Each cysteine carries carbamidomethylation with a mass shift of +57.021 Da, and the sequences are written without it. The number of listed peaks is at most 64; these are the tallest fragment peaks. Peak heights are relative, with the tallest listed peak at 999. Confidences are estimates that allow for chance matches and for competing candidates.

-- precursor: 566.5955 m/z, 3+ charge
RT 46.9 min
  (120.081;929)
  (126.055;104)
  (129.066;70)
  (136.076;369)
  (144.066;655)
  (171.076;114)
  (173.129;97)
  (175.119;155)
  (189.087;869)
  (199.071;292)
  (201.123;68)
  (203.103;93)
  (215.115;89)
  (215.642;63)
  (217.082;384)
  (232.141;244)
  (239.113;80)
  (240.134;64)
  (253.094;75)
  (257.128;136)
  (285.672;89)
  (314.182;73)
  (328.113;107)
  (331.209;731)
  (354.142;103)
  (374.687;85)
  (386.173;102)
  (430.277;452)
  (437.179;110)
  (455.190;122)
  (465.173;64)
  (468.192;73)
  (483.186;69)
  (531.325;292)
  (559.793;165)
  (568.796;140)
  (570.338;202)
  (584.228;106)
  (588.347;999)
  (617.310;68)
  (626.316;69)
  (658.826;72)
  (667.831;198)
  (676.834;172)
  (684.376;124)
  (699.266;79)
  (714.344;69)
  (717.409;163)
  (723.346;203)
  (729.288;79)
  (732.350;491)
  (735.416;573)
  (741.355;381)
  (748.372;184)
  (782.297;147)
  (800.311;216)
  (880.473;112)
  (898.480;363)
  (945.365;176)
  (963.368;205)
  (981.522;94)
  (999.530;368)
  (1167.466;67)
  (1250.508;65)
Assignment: DTETDHTYFGTVVGR 0.99
Molecular formula: C73H108N20O27
Matched intensity: 83%
Cleavages seen: 13 of 14
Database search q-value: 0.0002
From protein: DNA, SC012 (AO090012000809, Q2UBZ1)
Stretches of unproven order: D1-T2
Fragment assignments:
  (120.081;929) [immonium F]
  (126.055;104) [n/a]
  (129.066;70) [n/a]
  (136.076;369) [immonium Y]
  (144.066;655) [n/a]
  (171.076;114) [n/a]
  (173.129;97) [internal TV-28]
  (175.119;155) [y(1)]
  (189.087;869) [a(2)]
  (199.071;292) [b(2)-18]
  (201.123;68) [internal TV]
  (203.103;93) [n/a]
  (215.115;89) [y(2)-17]
  (215.642;63) [y(4)(2+)]
  (217.082;384) [b(2)]
  (232.141;244) [y(2)]
  (239.113;80) [internal HT]
  (240.134;64) [n/a]
  (253.094;75) [internal DH]
  (257.128;136) [n/a]
  (285.672;89) [y(6)-18(2+)]
  (314.182;73) [y(3)-17]
  (328.113;107) [b(3)-18]
  (331.209;731) [y(3)]
  (354.142;103) [internal TDH]
  (374.687;85) [n/a]
  (386.173;102) [n/a]
  (430.277;452) [y(4)]
  (437.179;110) [n/a]
  (455.190;122) [internal TDHT]
  (465.173;64) [n/a]
  (468.192;73) [n/a]
  (483.186;69) [internal ETDH]
  (531.325;292) [y(5)]
  (559.793;165) [y(10)-18(2+)]
  (568.796;140) [y(10)(2+)]
  (570.338;202) [y(6)-18]
  (584.228;106) [b(10)(2+)]
  (588.347;999) [y(6)]
  (617.310;68) [y(11)-18(2+)]
  (626.316;69) [y(11)(2+)]
  (658.826;72) [n/a]
  (667.831;198) [y(12)-18(2+)]
  (676.834;172) [y(12)(2+)]
  (684.376;124) [n/a]
  (699.266;79) [b(6)]
  (714.344;69) [n/a]
  (717.409;163) [y(7)-18]
  (723.346;203) [n/a]
  (729.288;79) [n/a]
  (732.350;491) [y(13)-18(2+)]
  (735.416;573) [y(7)]
  (741.355;381) [y(13)(2+)]
  (748.372;184) [n/a]
  (782.297;147) [b(7)-18]
  (800.311;216) [b(7)]
  (880.473;112) [y(8)-18]
  (898.480;363) [y(8)]
  (945.365;176) [b(8)-18]
  (963.368;205) [b(8)]
  (981.522;94) [y(9)-18]
  (999.530;368) [y(9)]
  (1167.466;67) [b(10)]
  (1250.508;65) [b(11)-18]

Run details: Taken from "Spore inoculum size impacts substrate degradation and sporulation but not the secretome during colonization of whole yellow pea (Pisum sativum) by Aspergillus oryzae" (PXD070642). The study covers Lathyrus oleraceus and Aspergillus oryzae RIB40. Aqueous extracts of colonized peas; SDC lysis, TCEP/CAA reduction-alkylation, Lys-C/trypsin digestion, C18 cleanup; nanoLC C18 85 min gradient, Orbitrap Exploris 480 DDA HCD, technical triplicates. Experimental condition: material: aqueous extract of colonized pea; time: 7 days; medium: whole yellow pea (solid-state fermentation). Digest: trypsin. Run on Orbitrap Exploris 480.